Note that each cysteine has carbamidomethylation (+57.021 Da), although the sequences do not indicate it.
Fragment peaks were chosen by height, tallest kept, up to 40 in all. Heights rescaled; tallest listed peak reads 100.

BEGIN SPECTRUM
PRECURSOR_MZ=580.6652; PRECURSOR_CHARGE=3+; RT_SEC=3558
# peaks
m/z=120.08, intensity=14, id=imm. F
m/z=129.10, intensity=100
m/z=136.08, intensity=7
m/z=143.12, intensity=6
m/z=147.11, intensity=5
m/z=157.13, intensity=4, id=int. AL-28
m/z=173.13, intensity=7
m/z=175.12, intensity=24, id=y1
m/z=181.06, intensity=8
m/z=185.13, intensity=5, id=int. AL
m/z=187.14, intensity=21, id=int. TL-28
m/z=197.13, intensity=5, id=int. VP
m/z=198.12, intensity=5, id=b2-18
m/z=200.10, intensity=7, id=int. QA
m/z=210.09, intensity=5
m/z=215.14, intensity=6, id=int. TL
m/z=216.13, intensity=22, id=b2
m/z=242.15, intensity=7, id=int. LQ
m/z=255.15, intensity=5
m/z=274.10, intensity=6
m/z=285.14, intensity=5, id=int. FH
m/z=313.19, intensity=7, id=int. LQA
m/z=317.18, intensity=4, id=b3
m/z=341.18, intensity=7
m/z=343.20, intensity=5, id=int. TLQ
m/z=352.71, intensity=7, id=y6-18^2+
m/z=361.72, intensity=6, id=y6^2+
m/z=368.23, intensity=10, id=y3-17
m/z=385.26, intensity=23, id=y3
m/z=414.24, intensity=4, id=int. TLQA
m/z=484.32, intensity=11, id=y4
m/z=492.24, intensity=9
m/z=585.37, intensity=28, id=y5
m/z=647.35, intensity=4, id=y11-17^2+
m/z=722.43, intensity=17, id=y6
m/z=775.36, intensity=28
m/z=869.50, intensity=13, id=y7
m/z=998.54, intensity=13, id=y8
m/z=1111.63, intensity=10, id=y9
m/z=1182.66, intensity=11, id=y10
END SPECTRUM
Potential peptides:
1. SKTLQALEFHTVPLR: near certain, 99%
Modifications: none
Molecular formula: C79H130N22O22
Explained intensity: 61%
Bonds covered: 11 of 14
Neutral mass: 1738.974 Da

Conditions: Digestion protease: trypsin. Spectrometer: Q Exactive.